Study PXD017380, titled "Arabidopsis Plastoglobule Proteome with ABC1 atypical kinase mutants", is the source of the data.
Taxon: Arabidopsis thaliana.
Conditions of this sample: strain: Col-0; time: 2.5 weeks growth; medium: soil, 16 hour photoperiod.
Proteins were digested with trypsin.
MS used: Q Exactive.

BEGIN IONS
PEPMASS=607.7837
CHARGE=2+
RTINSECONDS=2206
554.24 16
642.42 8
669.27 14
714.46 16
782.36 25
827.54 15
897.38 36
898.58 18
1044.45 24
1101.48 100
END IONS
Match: IGFDLDYDEK
Confidence in the match: very high
Mass error: +2.1 ppm; Backbone bonds with an ion: 6 of 9; Measured neutral mass: 1213.553 Da
Labelled peaks: y9 = 1101.48; y7 = 897.38; y6 = 782.36; y8 = 1044.45; y4 = 554.24; y5 = 669.27